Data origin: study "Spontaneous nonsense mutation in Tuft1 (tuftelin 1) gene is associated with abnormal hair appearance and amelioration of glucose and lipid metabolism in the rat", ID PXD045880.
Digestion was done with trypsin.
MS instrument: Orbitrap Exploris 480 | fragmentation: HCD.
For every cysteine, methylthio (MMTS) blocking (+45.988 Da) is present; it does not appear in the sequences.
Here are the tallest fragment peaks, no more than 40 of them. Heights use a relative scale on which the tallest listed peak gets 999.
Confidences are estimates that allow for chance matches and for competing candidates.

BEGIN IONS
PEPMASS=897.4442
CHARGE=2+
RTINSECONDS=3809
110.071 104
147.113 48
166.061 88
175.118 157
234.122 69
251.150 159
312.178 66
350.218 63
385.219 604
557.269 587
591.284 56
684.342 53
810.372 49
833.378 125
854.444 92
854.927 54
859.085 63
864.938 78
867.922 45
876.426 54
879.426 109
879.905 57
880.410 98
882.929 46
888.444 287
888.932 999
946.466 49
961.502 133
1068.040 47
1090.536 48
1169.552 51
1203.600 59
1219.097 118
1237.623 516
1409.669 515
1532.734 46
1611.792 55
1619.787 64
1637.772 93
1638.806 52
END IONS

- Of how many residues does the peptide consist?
  16 residues long.

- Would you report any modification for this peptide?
  None.

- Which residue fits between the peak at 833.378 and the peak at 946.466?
  Between the peaks lies a gap of 113.088, matching leucine or isoleucine (L/I), for which the residue mass is 113.084.

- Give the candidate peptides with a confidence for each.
  RLDGDFELGSISNQSR, 99%

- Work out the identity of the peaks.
  y1 at 175.12; b3 at 385.22; b5 at 557.27; y5 at 591.28; b7 at 833.38; p-H2O^2 at 888.44; p-NH3^2 at 888.93; b8 at 946.47; y9 at 961.50; b11 at 1203.60; y11 at 1237.62; y13 at 1409.67; b14 at 1532.73; b15 at 1619.79; y15 at 1637.77

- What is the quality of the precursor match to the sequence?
  Since the calculated m/z is 897.4425, the error works out to +1.9 ppm.

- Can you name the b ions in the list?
  b3, b5, b7, b8, b11, b14 and b15.